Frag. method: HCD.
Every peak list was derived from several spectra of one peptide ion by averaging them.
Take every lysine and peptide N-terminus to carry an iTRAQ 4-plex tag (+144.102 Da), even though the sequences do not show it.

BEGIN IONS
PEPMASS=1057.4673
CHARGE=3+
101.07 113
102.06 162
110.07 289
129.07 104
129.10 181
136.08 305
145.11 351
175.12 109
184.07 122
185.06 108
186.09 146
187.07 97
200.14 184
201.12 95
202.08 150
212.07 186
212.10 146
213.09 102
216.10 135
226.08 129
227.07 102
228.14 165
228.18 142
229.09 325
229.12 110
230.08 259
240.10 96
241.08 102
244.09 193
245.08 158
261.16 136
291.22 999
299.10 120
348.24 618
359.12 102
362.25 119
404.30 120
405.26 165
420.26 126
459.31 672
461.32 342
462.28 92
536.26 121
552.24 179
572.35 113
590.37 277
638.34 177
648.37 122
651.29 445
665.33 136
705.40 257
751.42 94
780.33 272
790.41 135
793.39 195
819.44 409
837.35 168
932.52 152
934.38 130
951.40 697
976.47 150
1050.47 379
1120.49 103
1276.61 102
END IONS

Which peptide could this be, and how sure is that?
1. YNNDEGNVGSNNIDDEDDNLNDELGK | 99%

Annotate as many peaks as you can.
y1 +K	291.22
y2 +G	348.24
y3 +L	461.32
y4 +E	590.37
y5 +D	705.40
y6 +N	819.44
y7 +L	932.52
y10 +DDN	1276.61
b3 +YNN	536.26
b4 +D	651.29
b5 +E	780.33
b6 +G	837.35
b7 +N	951.40
b8 +V	1050.47
y4-H2O	572.35
b7-NH3	934.38
int SN-H2O	184.07
int EG	187.07
int NI-CO	200.14
int ID-CO	201.12
int SN	202.08
int DE-H2O	227.07
int NI	228.14
int NN	229.09
int ID	229.12
int ND	230.08
int DE	245.08
int NDE	359.12
imm(E)	102.06
imm(Y)	136.08
whole tag	145.11

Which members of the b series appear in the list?
b3, b4, b5, b6, b7 and b8.

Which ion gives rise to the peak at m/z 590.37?
That's y4 at m/z 590.37, in other words the last 4 residues (ELGK), charge 1+.

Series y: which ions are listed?
y1, y2, y3, y4, y5, y6, y7 and y10.